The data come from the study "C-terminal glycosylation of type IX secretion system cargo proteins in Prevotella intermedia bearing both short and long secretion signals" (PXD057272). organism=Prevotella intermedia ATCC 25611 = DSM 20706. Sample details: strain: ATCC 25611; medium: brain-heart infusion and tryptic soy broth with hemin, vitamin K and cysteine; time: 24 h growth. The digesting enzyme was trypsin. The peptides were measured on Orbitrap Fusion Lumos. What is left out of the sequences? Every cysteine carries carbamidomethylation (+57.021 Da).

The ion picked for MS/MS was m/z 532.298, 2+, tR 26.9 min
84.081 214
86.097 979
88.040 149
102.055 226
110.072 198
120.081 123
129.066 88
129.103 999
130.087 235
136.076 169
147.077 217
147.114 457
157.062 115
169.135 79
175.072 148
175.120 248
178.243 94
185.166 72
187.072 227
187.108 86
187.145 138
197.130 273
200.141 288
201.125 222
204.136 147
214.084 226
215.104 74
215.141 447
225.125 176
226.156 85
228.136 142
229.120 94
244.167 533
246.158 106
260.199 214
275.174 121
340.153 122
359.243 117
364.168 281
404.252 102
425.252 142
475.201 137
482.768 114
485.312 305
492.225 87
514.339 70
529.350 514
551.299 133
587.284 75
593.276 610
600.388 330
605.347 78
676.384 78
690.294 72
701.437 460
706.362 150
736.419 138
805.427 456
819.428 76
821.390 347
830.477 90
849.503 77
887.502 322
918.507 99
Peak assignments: y1+ (147.114), y2+ (204.136), y3+ (275.174), y5+ (485.312), y7+ (736.419), y8+ (849.503), y8++ (425.252), y9++ (482.768), b2+ (215.104), y1-H2O+ (129.103), y1-NH3+ (130.087), y6-NH3+ (605.347), a2+ (187.108), imm(K-NH3) (84.081), imm(L/I) (86.097), imm(D) (88.040), imm(H) (110.072)
Sequence: VDLNHPLAGK
Reliability: almost certain, 99%
Runners-up: nothing close
PTMs: none
Theoretical neutral mass: 1062.5822 Da
Precursor neutral mass: 1062.581 Da
Order not fixed by the main ion series: N4-H5, P6-L7
Likely co-fragmented peptide: SSGETAGILAR, charge 2, m/z 531.28; its peaks: b2+ (175.072), y1+ (175.120), y2+ (246.158), y3+ (359.243), y5+ (529.350), y6+ (600.388), y7+ (701.437), y8+ (830.477), y9+ (887.502)